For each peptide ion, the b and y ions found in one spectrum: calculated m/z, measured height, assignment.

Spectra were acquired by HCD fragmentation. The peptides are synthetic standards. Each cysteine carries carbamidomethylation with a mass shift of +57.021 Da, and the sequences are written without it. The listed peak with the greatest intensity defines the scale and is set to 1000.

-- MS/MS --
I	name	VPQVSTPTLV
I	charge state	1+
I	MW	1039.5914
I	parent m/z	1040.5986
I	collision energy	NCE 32
M/Z, intensity, label
118.086, 3, y(1)
197.128, 105, b(2)
231.170, 61, y(2)
325.187, 1000, b(3)
332.218, 17, y(3)
424.255, 406, b(4)
429.271, 319, y(4)
511.287, 119, b(5)
530.318, 78, y(5)
612.335, 101, b(6)
709.388, 7, b(7)
810.436, 25, b(8)
923.520, 26, b(9)
941.530, 38, y(9)

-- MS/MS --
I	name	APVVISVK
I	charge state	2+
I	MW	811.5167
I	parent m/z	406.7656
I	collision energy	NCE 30
M/Z, intensity, label
147.113, 145, y(1)
169.097, 182, b(2)
246.181, 33, y(2)
268.166, 57, b(3)
333.213, 88, y(3)
367.234, 27, b(4)
371.247, 1000, y(7)^2
446.297, 130, y(4)
480.318, 27, b(5)
545.366, 341, y(5)
644.434, 374, y(6)
741.487, 103, y(7)

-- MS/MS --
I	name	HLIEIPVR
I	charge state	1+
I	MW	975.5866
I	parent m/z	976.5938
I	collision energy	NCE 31
M/Z, intensity, label
175.119, 131, y(1)
251.150, 168, b(2)
364.234, 92, b(3)
371.240, 246, y(3)
484.324, 1000, y(4)
493.277, 342, b(4)
606.361, 688, b(5)
802.482, 100, b(7)

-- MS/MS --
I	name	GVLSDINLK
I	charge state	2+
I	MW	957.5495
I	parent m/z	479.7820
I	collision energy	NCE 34
M/Z, intensity, label
147.113, 98, y(1)
157.097, 264, b(2)
260.197, 105, y(2)
270.181, 55, b(3)
357.213, 98, b(4)
374.240, 224, y(3)
401.737, 14, y(7)^2
487.324, 236, y(4)
602.351, 270, y(5)
689.383, 1000, y(6)
699.367, 45, b(7)
802.467, 590, y(7)

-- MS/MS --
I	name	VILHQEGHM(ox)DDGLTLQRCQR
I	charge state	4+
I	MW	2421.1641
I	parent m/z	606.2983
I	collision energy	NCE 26
M/Z, intensity, label
175.119, 29, y(1)
213.160, 279, b(2)
457.746, 79, b(8)^2
503.570, 40, y(12)^3
531.263, 47, b(9)^2
549.256, 85, y(13)^3
566.306, 151, y(9)^2
568.263, 165, y(14)^3
588.777, 66, b(10)^2
611.277, 39, y(15)^3
623.820, 111, y(10)^2
646.290, 45, b(11)^2
653.964, 161, y(16)^3
681.333, 153, y(11)^2
699.650, 573, y(17)^3
720.404, 81, b(6)
731.343, 70, b(13)^2
737.344, 1000, y(18)^3
754.851, 208, y(12)^2
775.039, 86, y(19)^3
851.891, 49, y(14)^2
980.442, 61, y(16)^2

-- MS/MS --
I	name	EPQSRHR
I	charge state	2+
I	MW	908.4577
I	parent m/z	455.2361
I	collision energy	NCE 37
M/Z, intensity, label
175.119, 905, y(1)
278.159, 23, y(4)^2
312.178, 326, y(2)
390.715, 1000, y(6)^2
555.311, 69, y(4)
598.294, 146, b(5)
683.370, 29, y(5)
735.353, 85, b(6)

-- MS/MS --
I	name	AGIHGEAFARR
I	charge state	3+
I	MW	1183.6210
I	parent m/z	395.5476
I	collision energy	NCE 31
M/Z, intensity, label
129.066, 36, b(2)
175.119, 142, y(1)
201.632, 10, y(3)^2
275.166, 12, y(4)^2
310.685, 146, y(5)^2
375.206, 46, y(6)^2
379.209, 22, b(4)
402.257, 25, y(3)
403.717, 948, y(7)^2
472.246, 1000, y(8)^2
528.789, 93, y(9)^2
557.299, 179, y(10)^2
565.273, 29, b(6)
620.363, 26, y(5)
636.310, 14, b(7)
806.427, 41, y(7)

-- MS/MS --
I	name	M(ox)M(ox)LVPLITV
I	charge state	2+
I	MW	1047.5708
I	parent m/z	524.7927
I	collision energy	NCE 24
M/Z, intensity, label
118.086, 383, y(1)
219.134, 922, y(2)
507.231, 481, b(4)
717.367, 479, b(6)
830.451, 1000, b(7)

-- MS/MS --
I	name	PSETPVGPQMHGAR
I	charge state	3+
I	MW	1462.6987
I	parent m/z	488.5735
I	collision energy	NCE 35
M/Z, intensity, label
175.119, 524, y(1)
185.092, 415, b(2)
220.622, 87, y(4)^2
246.156, 77, y(2)
286.142, 89, y(5)^2
303.178, 282, y(3)
314.135, 186, b(3)
398.698, 325, y(7)^2
415.182, 330, b(4)
427.208, 843, y(8)^2
440.236, 456, y(4)
476.743, 253, y(9)^2
512.235, 76, b(5)
525.269, 1000, y(10)^2
571.277, 361, y(5)
575.793, 281, y(11)^2
611.304, 196, b(6)
668.325, 126, b(7)
683.830, 154, y(13)^2
699.336, 179, y(6)
796.388, 322, y(7)
853.410, 905, y(8)
952.478, 229, y(9)
1049.531, 238, y(10)

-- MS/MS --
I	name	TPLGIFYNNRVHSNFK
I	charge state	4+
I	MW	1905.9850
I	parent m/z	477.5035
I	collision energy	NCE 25
M/Z, intensity, label
147.113, 249, y(1)
199.108, 313, b(2)
294.181, 102, y(2)
312.192, 100, b(3)
316.661, 33, y(5)^2
369.213, 106, b(4)
372.528, 41, y(9)^3
408.224, 38, y(3)
426.883, 156, y(10)^3
444.246, 98, y(7)^2
475.906, 389, y(11)^3
482.297, 234, b(5)
495.256, 169, y(4)
501.267, 176, y(8)^2
513.600, 178, y(12)^3
532.607, 497, y(13)^3
558.289, 813, y(9)^2
570.302, 503, y(14)^3
602.653, 600, y(15)^3
629.366, 204, b(6)
632.315, 75, y(5)
638.346, 44, b(11)^2
639.821, 885, y(10)^2
713.355, 1000, y(11)^2
769.897, 116, y(12)^2
798.408, 593, y(13)^2
854.950, 79, y(14)^2